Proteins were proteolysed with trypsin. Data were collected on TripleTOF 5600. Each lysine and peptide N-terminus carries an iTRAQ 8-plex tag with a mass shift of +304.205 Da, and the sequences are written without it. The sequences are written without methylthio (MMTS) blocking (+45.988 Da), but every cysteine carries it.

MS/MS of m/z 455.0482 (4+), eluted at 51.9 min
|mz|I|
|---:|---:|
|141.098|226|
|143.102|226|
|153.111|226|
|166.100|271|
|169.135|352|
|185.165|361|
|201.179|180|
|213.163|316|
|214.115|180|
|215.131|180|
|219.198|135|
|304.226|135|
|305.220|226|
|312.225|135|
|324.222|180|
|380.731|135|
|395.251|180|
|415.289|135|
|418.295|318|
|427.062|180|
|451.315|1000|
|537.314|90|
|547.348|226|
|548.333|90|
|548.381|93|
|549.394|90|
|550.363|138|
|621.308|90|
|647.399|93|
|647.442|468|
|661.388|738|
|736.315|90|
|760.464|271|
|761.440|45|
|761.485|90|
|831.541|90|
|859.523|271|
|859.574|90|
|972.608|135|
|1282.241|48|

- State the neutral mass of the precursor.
  1816.164 Da; that is (m/z − 1.00728) times 4.

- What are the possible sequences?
  IENVVLVVPVK (0.99)

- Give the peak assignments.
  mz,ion
451.315,y1
661.388,b3
647.442,y3
418.295,b1
760.464,b4
859.523,b5
547.348,b2
324.222,y3^2+
972.608,b6

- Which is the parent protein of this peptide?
  Xaa-Pro aminopeptidase 1 (XPNPEP1, Q9NQW7), residues 536 to 546.

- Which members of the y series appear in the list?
  y1 and y3.